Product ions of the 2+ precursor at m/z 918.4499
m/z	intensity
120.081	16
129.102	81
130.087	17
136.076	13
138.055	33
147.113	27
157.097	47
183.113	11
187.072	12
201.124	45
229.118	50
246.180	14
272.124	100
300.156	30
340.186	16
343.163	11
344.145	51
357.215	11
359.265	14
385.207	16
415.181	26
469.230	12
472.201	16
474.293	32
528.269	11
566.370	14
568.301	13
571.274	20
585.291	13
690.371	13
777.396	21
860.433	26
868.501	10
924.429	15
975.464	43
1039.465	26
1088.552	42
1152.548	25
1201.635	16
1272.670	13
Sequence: GVDLDALLDM[+15.9949]STDDLVK
Certainty: secure
Could also be: -
Formula: C77H130N18O31S; Theoretical neutral mass: 1834.8870 Da; Precursor error: -1.0 ppm; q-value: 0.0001; Order not fixed by the main ion series: G1-V2, D5-A6, T12-D13
Assignments: 147.113 is y1 | 246.180 is y2 | 359.265 is y3 | 474.293 is y4 | 690.371 is y6 | 777.396 is y7 | 924.429 is y8 | 1039.465 is y9 | 1152.548 is y10 | 157.097 is b2 | 272.124 is b3 | 385.207 is b4 | 571.274 is b6 | 130.087 is y1-17 | 860.433 is y8-64 | 975.464 is y9-64 | 1088.552 is y10-64 | 1201.635 is y11-64 | 1272.670 is y12-64 | 129.102 is a2 | 357.215 is a4 | 187.072 is int. DA | 201.124 is int. DL-28 | 229.118 is int. DL | 300.156 is int. LDA | 344.145 is int. DLD | 415.181 is int. DLDA

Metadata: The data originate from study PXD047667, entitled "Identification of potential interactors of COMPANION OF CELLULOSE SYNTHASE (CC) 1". Species sampled: Arabidopsis thaliana. Recorded for this sample: material: seedlings; time: 10 days growth; medium: liquid half-strength Murashige and Skoog with 1% sucrose; extract: microsomal fraction, anti-GFP immunoprecipitation. The digest was prepared with trypsin. These are HCD spectra acquired on Q Exactive HF.